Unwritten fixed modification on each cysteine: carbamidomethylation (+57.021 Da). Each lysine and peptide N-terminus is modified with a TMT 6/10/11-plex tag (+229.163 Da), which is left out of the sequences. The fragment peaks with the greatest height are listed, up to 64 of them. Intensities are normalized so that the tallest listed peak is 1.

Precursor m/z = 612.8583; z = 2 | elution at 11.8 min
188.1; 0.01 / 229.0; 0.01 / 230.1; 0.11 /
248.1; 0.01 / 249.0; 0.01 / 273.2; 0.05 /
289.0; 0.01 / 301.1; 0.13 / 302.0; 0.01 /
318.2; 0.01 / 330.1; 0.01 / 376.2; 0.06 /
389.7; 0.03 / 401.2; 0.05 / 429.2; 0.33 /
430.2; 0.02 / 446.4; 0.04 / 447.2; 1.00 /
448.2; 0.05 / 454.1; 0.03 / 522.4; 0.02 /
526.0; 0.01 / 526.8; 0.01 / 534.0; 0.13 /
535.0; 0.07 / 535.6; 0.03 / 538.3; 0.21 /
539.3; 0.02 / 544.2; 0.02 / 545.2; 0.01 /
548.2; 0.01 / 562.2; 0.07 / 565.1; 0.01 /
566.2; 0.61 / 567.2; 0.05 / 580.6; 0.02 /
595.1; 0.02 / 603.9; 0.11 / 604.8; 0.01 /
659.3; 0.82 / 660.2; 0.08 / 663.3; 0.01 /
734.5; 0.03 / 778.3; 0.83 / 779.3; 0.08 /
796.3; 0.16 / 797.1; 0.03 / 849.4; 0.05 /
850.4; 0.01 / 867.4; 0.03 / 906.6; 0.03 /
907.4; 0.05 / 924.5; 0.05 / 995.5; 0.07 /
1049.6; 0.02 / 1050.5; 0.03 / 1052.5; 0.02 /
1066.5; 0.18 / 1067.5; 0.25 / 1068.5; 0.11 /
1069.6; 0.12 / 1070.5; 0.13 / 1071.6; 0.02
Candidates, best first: {"AQHPDAK": 0.99}
Modified residues: only the fixed ones
Formula: C48[13C]8H91N13[15N]2O15
Calculated monoisotopic mass: 1223.7028 Da
Mass error: -0.6 ppm
Matched intensity: 73%
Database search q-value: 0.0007
Species: Mus musculus
Precursor neutral mass: 1223.702 Da
Stretches of unproven order: none
Fragment assignments:
188.1; 0.01 [unknown] / 229.0; 0.01 [unknown] / 230.1; 0.11 [unknown] /
248.1; 0.01 [unknown] / 249.0; 0.01 [unknown] / 273.2; 0.05 [a1] /
289.0; 0.01 [unknown] / 301.1; 0.13 [b1] / 302.0; 0.01 [unknown] /
318.2; 0.01 [unknown] / 330.1; 0.01 [unknown] / 376.2; 0.06 [y1] /
389.7; 0.03 [unknown] / 401.2; 0.05 [a2] / 429.2; 0.33 [b2] /
430.2; 0.02 [unknown] / 446.4; 0.04 [unknown] / 447.2; 1.00 [y2] /
448.2; 0.05 [y2 13C] / 454.1; 0.03 [unknown] / 522.4; 0.02 [unknown] /
526.0; 0.01 [unknown] / 526.8; 0.01 [unknown] / 534.0; 0.13 [unknown] /
535.0; 0.07 [unknown] / 535.6; 0.03 [unknown] / 538.3; 0.21 [a3] /
539.3; 0.02 [unknown] / 544.2; 0.02 [unknown] / 545.2; 0.01 [unknown] /
548.2; 0.01 [unknown] / 562.2; 0.07 [y3] / 565.1; 0.01 [unknown] /
566.2; 0.61 [b3] / 567.2; 0.05 [b3 13C] / 580.6; 0.02 [unknown] /
595.1; 0.02 [unknown] / 603.9; 0.11 [p-18(2+)] / 604.8; 0.01 [unknown] /
659.3; 0.82 [y4] / 660.2; 0.08 [y4 13C] / 663.3; 0.01 [b4] /
734.5; 0.03 [unknown] / 778.3; 0.83 [b5] / 779.3; 0.08 [unknown] /
796.3; 0.16 [y5] / 797.1; 0.03 [y5 13C] / 849.4; 0.05 [b6] /
850.4; 0.01 [b6 13C] / 867.4; 0.03 [unknown] / 906.6; 0.03 [y6-18] /
907.4; 0.05 [y6-17] / 924.5; 0.05 [y6] / 995.5; 0.07 [unknown] /
1049.6; 0.02 [unknown] / 1050.5; 0.03 [unknown] / 1052.5; 0.02 [unknown] /
1066.5; 0.18 [unknown] / 1067.5; 0.25 [unknown] / 1068.5; 0.11 [unknown] /
1069.6; 0.12 [unknown] / 1070.5; 0.13 [unknown] / 1071.6; 0.02 [unknown]

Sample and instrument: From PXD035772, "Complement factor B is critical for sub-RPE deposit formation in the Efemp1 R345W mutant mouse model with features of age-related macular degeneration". The sample under study is from Mus musculus. Protease: trypsin. Peptides were fragmented with CID and the spectra were recorded on Orbitrap Fusion Lumos. Expect fragment mass errors of up to 0.5 m/z.